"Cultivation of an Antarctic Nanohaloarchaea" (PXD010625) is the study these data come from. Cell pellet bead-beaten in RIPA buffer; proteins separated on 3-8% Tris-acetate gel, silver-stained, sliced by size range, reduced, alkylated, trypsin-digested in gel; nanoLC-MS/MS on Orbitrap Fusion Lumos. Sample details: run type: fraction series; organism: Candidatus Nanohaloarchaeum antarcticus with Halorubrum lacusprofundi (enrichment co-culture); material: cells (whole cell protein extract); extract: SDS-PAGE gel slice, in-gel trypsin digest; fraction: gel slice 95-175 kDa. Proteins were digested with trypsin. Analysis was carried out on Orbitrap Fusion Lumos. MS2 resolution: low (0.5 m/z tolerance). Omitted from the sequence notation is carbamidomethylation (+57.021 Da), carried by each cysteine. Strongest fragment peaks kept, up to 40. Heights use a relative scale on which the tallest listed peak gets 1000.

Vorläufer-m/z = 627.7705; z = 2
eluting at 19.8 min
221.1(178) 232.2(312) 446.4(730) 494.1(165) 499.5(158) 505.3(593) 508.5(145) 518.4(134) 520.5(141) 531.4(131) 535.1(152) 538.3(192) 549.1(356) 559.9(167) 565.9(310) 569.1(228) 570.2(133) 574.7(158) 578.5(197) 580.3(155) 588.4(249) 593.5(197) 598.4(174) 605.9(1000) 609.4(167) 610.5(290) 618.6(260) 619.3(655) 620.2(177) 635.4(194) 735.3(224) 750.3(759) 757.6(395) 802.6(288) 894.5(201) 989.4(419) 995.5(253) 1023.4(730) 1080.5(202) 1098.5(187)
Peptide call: TFDRDDGSEGR
Assignment confidence: confident
Modifications: none
Formula: C49H75N17O22
Intensity explained: 41%
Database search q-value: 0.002
Precursor neutral mass: 1253.526 Da
Explained peaks:
221.1(178) [a2] 232.2(312) [y2] 446.4(730) [y8++] 494.1(165) [unassigned] 499.5(158) [unassigned] 505.3(593) [y5] 508.5(145) [unassigned] 518.4(134) [unassigned] 520.5(141) [unassigned] 531.4(131) [unassigned] 535.1(152) [unassigned] 538.3(192) [unassigned] 549.1(356) [unassigned] 559.9(167) [unassigned] 565.9(310) [unassigned] 569.1(228) [unassigned] 570.2(133) [unassigned] 574.7(158) [unassigned] 578.5(197) [unassigned] 580.3(155) [unassigned] 588.4(249) [unassigned] 593.5(197) [unassigned] 598.4(174) [unassigned] 605.9(1000) [unassigned] 609.4(167) [unassigned] 610.5(290) [unassigned] 618.6(260) [unassigned] 619.3(655) [unassigned] 620.2(177) [unassigned] 635.4(194) [b5] 735.3(224) [y7] 750.3(759) [b6] 757.6(395) [unassigned] 802.6(288) [unassigned] 894.5(201) [b8] 989.4(419) [y9-NH3] 995.5(253) [a9] 1023.4(730) [b9] 1080.5(202) [b10] 1098.5(187) [unassigned]